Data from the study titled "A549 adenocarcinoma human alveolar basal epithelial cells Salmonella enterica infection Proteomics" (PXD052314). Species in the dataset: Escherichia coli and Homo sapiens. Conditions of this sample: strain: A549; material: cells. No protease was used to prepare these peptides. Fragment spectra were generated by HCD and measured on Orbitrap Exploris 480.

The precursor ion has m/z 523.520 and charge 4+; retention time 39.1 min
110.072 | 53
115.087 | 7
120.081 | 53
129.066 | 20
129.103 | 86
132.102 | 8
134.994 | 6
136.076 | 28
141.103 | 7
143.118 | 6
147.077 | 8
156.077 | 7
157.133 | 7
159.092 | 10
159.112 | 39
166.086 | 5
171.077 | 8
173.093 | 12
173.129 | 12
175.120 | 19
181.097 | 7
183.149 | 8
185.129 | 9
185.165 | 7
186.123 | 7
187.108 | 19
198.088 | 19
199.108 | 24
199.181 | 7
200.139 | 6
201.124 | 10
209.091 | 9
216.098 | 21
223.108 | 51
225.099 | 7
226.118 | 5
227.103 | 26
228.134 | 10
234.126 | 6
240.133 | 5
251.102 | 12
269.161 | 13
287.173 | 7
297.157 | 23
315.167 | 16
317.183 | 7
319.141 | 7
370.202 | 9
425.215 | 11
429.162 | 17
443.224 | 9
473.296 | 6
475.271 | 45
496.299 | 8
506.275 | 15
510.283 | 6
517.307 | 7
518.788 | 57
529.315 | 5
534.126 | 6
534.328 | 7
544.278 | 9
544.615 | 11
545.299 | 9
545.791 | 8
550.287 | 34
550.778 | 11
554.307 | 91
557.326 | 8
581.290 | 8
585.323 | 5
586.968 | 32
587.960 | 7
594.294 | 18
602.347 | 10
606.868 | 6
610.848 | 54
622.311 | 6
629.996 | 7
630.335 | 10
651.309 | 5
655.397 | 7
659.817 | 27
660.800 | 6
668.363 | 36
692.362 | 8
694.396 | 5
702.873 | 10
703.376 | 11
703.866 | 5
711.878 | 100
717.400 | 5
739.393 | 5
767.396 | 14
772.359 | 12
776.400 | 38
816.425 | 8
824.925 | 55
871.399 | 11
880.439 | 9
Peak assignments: y1 +R (175.12) | y4 +AAR (473.30) | y6 +HE (739.39) | y6²⁺ (370.20) | y8²⁺ +PI (475.27) | y8³⁺ (317.18) | y9²⁺ +S (518.79) | y10²⁺ +A (554.31) | y11²⁺ +L (610.85) | y12²⁺ +D (668.36) | y13²⁺ +S (711.88) | y14²⁺ +E (776.40) | y15²⁺ +P (824.93) | y15³⁺ (550.29) | b2 +GA (129.07) | b3 +S (216.10) | b4 +V (315.17) | b5 +Q (443.22) | y10-H2O²⁺ (545.30) | y10-NH3²⁺ (545.79) | y13-H2O²⁺ (702.87) | y14-H2O²⁺ (767.40) | y16-NH3²⁺ (880.44) | b3-H2O (198.09) | b4-H2O (297.16) | b5-H2O (425.22) | b7-H2O (651.31) | a4 (287.17) | internal LA-CO (157.13) | internal SV-CO (159.11) | internal LA (185.13) | internal SV (187.11) | internal PE-CO (199.11) | internal VQ-CO (200.14) | internal PE-H2O (209.09) | internal QP (226.12) | internal PE (227.10) | internal VQ (228.13) | internal PESD (429.16) | immonium H (110.07) | y13-H2O²⁺ isotope (703.38)
Top candidate: GASVQPESDLASPIHEAARR, probability 0.99
Mods: none; Calculated monoisotopic mass: 2090.0505 Da; Share of listed intensity explained: 58%; Backbone bonds with an ion: 14 of 19; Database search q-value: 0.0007; Species: Homo sapiens; Measured neutral mass: 2090.051 Da